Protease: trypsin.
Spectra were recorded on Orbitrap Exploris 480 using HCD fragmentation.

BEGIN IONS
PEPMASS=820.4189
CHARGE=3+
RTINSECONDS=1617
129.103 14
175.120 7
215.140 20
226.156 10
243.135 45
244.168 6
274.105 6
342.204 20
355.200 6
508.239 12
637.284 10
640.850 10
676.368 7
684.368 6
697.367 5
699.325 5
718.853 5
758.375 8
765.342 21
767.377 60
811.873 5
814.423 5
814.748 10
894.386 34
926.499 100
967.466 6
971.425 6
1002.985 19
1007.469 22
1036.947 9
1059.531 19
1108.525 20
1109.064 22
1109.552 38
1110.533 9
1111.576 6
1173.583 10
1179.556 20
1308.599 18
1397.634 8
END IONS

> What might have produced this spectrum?
IEVLAERDPKEATLEQEAMMR, confident

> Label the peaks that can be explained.
175.12	y1
215.14	a2
226.16	internal PK
243.14	b2
342.20	b3
355.20	internal PKE
508.24	y4
637.28	y5
640.85	b11++
676.37	b12++
718.85	y12++
758.38	y13-H2O++
765.34	y6
767.38	y13++
814.42	prec-H2O+++
814.75	prec-NH3+++
894.39	y7
926.50	b8
967.47	y16++
1002.99	y17++
1007.47	y8
1059.53	y18++
1108.53	y9
1109.06	y19++
1173.58	y20++
1179.56	y10
1308.60	y11

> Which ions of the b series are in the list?
b2, b3, b8, b11 and b12.

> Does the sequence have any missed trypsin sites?
2, after R7 and K10.